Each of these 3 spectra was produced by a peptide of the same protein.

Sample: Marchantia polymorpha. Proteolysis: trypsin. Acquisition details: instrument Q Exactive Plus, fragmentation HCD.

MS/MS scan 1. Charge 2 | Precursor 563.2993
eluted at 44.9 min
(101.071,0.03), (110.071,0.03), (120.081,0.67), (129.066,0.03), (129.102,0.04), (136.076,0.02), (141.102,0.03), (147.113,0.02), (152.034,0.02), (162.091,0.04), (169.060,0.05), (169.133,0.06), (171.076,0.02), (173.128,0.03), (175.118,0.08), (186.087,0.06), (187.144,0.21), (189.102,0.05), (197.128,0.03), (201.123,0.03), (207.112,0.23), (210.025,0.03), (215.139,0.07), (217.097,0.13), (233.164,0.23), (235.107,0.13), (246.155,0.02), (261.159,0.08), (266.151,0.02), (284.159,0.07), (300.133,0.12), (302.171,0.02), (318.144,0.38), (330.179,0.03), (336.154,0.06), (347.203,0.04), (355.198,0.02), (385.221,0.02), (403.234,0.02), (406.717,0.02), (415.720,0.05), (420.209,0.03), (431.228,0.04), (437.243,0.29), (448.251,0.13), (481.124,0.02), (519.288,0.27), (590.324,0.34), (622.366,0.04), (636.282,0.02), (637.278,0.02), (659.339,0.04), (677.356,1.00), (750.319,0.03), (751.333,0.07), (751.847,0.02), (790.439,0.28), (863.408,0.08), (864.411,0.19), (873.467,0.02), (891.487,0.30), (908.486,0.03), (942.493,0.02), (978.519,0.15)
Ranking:
- FSTLSAATTAR (near certain)
Identified fragments: y7 at 677.356 | Imm-F at 120.081 | b3-H2O at 318.144 | y6 at 590.324 | y9 at 891.487 | y9-H2O^2 at 437.243 | y8 at 790.439 | y5 at 519.288 | a2 at 207.112 | int TL-CO at 187.144 | y10 at 978.519 | y4 at 448.251 | b2 at 235.107 | b2-H2O at 217.097 | y1 at 175.118 | int STL-H2O at 284.159 | int TL at 215.139 | b3 at 336.154 | y7-H2O at 659.339 | b4-H2O at 431.228 | y3 at 347.203 | int TL-H2O at 197.128 | y3-NH3 at 330.179 | int LS-CO at 173.128 | int LS at 201.123 | int STL at 302.171 | y2 at 246.155

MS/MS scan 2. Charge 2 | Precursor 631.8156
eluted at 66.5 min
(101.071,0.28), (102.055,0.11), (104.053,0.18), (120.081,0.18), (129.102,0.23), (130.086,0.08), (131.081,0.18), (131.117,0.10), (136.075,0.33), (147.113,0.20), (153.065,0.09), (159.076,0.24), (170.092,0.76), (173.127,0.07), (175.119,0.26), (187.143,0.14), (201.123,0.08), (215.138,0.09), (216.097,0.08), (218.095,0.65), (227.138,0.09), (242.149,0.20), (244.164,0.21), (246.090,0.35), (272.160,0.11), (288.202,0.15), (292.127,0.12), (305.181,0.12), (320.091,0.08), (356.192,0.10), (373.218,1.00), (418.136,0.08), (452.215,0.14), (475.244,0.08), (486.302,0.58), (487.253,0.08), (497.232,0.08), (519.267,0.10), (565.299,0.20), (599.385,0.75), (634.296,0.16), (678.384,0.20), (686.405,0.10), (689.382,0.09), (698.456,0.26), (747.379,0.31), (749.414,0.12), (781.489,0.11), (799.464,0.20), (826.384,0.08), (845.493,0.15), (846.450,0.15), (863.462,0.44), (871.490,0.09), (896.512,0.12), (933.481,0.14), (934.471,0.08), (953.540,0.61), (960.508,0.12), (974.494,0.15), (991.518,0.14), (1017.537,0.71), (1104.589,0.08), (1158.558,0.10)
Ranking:
- NMGDM[Oxidation]VLLPTR (near certain)
Identified fragments: y3 at 373.218 | y5 at 599.385 | y9 at 1017.537 | a2 at 218.095 | y9-CH4SO at 953.540 | y4 at 486.302 | b2 at 246.090 | y6 at 698.456 | y1 at 175.119 | Imm-M at 104.053 | y7 at 845.493 | y8 at 960.508 | y8-CH4SO at 896.512 | y7-CH4SO at 781.489 | y3-NH3 at 356.192 | int GDM[Oxidation] at 320.091 | b4 at 418.136
Probably co-isolated: LSQSVLDAC[Carbamidomethyl]LR, 2+, precursor 631.33. Ions: b2 at 201.123 | y2 at 288.202 | y4 at 519.267 | y5 at 634.296 | y6 at 747.379 | y7 at 846.450 | y8 at 933.481

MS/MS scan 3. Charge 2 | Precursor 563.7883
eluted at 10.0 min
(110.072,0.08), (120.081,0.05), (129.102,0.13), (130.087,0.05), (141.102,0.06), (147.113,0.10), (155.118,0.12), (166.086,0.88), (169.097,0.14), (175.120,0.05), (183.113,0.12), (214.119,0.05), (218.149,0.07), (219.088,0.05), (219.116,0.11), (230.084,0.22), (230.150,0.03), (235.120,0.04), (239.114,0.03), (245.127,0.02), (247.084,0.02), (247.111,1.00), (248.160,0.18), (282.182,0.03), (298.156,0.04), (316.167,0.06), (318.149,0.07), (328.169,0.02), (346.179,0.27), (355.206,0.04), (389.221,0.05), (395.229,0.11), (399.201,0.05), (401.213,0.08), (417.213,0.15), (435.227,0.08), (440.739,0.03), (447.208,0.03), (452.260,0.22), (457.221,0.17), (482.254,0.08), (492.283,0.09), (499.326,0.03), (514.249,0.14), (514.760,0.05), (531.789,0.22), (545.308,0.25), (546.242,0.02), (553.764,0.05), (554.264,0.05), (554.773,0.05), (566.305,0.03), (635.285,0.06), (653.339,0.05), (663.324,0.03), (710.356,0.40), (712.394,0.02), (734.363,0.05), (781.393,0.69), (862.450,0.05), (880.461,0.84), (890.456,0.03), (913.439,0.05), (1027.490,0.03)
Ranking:
- VM[Oxidation]VAGSNPHAK (near certain)
Identified fragments: b2 at 247.111 | y9 at 880.461 | y8 at 781.393 | y7 at 710.356 | b3 at 346.179 | y4 at 452.260 | parent-CH4SO^2 at 531.789 | b4 at 417.213 | y10^2 at 514.249 | y1-H2O at 129.102 | b2-CH4SO at 183.113 | a2 at 219.116 | y1 at 147.113 | Imm-H at 110.072 | y10-CH4SO^2 at 482.254 | y2 at 218.149 | int M[Oxidation]VA at 318.149 | b4-H2O at 399.201 | y6 at 653.339 | y1-NH3 at 130.087 | y9-H2O at 862.450 | a4 at 389.221 | y3 at 355.206 | int PH at 235.120 | b3-CH4SO at 282.182 | y5 at 566.305 | y9^2 at 440.739 | y10 at 1027.490 | b3-H2O at 328.169

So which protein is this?
Galactose oxidase-like Early set domain-containing protein (AXG93_4804s1150, A0A176VMA7).

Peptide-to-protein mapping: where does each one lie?
NMGDMVLLPTR (340-350), FSTLSAATTAR (388-398), VMVAGSNPHAK (412-422).

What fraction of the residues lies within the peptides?
Coverage = 33/562 residues = 6%.